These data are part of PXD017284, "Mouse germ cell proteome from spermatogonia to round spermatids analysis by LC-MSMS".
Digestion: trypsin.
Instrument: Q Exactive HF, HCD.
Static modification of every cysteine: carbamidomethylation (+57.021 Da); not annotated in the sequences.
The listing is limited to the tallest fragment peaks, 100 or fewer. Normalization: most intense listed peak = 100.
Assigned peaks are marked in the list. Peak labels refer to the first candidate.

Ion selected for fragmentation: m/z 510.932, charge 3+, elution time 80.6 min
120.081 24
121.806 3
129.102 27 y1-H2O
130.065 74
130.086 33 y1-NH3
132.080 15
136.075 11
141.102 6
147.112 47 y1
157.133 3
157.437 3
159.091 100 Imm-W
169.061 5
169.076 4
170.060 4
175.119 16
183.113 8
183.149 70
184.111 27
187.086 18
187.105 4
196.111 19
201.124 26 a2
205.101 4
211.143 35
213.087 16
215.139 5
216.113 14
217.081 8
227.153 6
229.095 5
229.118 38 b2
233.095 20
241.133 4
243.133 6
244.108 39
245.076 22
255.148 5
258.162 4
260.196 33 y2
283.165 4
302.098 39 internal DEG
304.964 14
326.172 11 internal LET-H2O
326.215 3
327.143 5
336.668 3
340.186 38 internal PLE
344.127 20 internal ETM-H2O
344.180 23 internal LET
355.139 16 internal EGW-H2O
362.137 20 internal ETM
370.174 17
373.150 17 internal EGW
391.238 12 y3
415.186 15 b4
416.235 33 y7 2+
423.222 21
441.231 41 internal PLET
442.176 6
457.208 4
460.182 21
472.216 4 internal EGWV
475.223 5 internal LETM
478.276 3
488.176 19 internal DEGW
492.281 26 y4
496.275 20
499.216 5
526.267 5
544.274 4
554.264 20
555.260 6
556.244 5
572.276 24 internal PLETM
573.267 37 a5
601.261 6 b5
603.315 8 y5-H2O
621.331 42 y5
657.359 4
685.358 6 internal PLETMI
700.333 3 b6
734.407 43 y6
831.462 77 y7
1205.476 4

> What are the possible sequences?
1. LDEGWVPLETMIK: 99%

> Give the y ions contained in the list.
y1, y2, y3, y4, y5, y6 and y7.

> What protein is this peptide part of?
Lupus La protein homolog (Ssb, P32067), residues 42 to 54.

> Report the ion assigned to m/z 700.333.
m/z 700.333 corresponds to b6, i.e. the first 6 residues (LDEGWV), charge 1+.